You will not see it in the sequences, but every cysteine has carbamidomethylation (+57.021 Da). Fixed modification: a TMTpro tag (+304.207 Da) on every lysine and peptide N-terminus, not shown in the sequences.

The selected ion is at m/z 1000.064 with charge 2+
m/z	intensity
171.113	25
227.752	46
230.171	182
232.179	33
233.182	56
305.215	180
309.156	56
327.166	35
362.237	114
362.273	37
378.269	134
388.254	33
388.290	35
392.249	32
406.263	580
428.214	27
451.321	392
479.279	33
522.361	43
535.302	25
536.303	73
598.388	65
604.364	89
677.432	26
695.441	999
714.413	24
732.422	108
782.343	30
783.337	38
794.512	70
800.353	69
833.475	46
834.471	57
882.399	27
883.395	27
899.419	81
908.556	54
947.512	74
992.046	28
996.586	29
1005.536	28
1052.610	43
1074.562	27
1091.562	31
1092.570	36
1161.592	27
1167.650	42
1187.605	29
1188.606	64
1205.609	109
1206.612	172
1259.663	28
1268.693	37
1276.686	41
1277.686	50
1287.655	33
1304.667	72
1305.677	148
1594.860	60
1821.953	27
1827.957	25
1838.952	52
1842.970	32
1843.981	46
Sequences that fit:
  TPTQTNGSNVPFK: confident
Mods: only the fixed ones | Formula: C76[13C]14H145N19[15N]4O27 | Calculated mass: 1998.1031 Da | Explained intensity: 63% | Cleavages seen: 10 of 12 | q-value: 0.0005 | Source protein: General transcription factor II-I (GTF2I, P78347) | Protein positions: 703-715 | Organism: Homo sapiens | Measured neutral mass: 1998.113 Da | Residues the ladder does not order: P2-T3, G7-S8
Peak identities: 451.321 = y1 | 598.388 = y2 | 695.441 = y3 | 794.512 = y4 | 908.556 = y5 | 1052.610 = y7 | 406.263 = b1 | 604.364 = b3 | 732.422 = b4 | 833.475 = b5 | 947.512 = b6 | 1091.562 = b8 | 1205.609 = b9 | 1304.667 = b10 | 677.432 = y3-H2O | 714.413 = b4-H2O | 1187.605 = b9-H2O | 1287.655 = b10-NH3 | 378.269 = a1 | 1276.686 = a10 | 309.156 = int. PTQ-H2O | 327.166 = int. PTQ | 428.214 = int. PTQT | 305.215 = tag ion | 1092.570 = b8 isotope | 1277.686 = a10 isotope

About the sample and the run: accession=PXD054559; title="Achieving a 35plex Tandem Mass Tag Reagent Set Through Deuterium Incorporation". Sample: Homo sapiens. Cell lysis in 8 M urea/EPPS, reduction (TCEP), alkylation (iodoacetamide), chloroform-methanol precipitation, Lys-C/trypsin digestion, TMTpro/TMTproD labelling with bridge channel, pooling, Sep-Pak desalting; Orbitrap Exploris 480 / Eclipse LC-MS/MS. Experimental condition: material: cells. The protein sample was treated with trypsin for digestion. Peptides were fragmented with HCD.